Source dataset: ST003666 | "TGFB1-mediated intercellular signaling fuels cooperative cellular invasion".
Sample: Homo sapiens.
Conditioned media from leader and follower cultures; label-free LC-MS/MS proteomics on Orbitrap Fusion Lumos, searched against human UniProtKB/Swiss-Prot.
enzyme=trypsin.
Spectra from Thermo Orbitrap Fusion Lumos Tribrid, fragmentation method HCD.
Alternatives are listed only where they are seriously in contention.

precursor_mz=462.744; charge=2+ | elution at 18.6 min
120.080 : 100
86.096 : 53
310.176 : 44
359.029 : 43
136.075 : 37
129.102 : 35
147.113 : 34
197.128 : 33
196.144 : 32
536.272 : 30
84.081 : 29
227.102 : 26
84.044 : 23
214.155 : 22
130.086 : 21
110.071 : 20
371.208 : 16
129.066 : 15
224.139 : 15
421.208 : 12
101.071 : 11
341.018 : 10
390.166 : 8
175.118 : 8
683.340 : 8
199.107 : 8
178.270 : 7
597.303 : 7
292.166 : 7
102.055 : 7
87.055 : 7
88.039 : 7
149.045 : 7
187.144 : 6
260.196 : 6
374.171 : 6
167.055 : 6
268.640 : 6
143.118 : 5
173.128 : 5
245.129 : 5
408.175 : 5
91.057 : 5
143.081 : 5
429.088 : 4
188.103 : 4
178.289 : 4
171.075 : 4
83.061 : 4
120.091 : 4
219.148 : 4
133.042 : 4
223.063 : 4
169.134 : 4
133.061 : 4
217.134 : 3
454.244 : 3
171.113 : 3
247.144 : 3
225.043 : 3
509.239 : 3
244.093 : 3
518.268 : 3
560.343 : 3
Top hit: QIFPEYK - strong, 95%
Calculated mass: 923.4753 Da; Share of listed intensity explained: 66%; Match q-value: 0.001; From protein: Probable serine carboxypeptidase CPVL (CPVL, Q9H3G5); Protein positions: 188-194; Cleavage: one end was not made by the enzyme; Order taken from the database: Q1-I2, P4-E5
Assignments: immonium E-H2O at 84.044, immonium K-NH3 at 84.081, immonium L/I at 86.096, a1 at 101.071, immonium E at 102.055, immonium F at 120.080, y1-H2O at 129.102, y1-NH3 at 130.086, immonium Y at 136.075, y1 at 147.113, int PE-CO at 199.107, a2 at 214.155, int FP-CO at 217.134, b2-H2O at 224.139, int PE at 227.102, int FP at 245.129, y4^2+ at 268.640, y2-H2O at 292.166, y2 at 310.176, b3-H2O at 371.208, int FPE at 374.171, int PEY at 390.166, y3-H2O at 421.208, y4 at 536.272, b5-H2O at 597.303, y5 at 683.340